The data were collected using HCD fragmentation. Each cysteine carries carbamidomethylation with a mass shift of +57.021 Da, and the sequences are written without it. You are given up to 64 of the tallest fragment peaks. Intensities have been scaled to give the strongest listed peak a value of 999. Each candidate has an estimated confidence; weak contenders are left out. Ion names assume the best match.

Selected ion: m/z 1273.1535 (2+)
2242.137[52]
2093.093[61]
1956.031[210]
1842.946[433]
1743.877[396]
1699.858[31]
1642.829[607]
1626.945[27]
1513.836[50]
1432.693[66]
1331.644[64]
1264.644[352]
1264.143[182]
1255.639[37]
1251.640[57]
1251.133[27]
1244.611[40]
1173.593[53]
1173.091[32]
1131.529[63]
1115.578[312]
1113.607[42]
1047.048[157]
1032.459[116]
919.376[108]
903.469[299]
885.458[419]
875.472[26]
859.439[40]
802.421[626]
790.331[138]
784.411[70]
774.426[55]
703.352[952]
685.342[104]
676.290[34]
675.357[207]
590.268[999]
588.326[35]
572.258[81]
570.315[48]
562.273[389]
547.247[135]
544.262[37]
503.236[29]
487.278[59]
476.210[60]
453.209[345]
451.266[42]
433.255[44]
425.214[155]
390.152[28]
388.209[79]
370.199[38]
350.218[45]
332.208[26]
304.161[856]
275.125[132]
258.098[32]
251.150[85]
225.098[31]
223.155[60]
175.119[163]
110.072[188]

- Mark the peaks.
  590.268: b5; 703.352: b6; 304.161: y2; 802.421: b7; 1642.829: y15; 1842.946: y17; 885.458: b8-18; 1743.877: y16; 562.273: a5; 1264.644: parent-17^2; 453.209: b4; 1115.578: y20^2; 903.469: b8; 1956.031: y18; 675.357: a6; 110.072: imm. H; 1264.143: parent-18^2; 175.119: y1; 1047.048: y19^2; 425.214: a4; 790.331: y7; 547.247: y5; 275.125: internal-HH; 1032.459: y9; 919.376: y8; 685.342: b6-18; 251.150: internal-HI; 572.258: b5-18; 388.209: internal-HHI; 784.411: b7-18; 1432.693: y13; 1331.644: y12; 1131.529: y10; 2093.093: y19; 223.155: internal-HI-28; 476.210: y4; 487.278: internal-HHIV; 774.426: a7; 1173.593: y21^2 M+1; 2242.137: b21; 1513.836: b14; 350.218: internal-HIV; 1113.607: b10; 451.266: internal-HIVT; 1244.611: y11; 676.290: y6; 1173.091: y21^2; 503.236: internal-LDHH; 390.152: internal-DHH; 875.472: a8

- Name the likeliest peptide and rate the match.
  SLDHHIVTPLTSLVIENEAGDER (99%)

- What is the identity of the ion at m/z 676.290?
  Assignment for m/z 676.290: y6, i.e. the last 6 residues (EAGDER), charge 1+.

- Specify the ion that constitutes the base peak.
  mz=590.268; ion=b5; description=the first 5 residues (SLDHH), charge 1+

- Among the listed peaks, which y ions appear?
  y1, y2, y4, y5, y6, y7, y8, y9, y10, y11, y12, y13, y15, y16, y17, y18, y19, y20 and y21.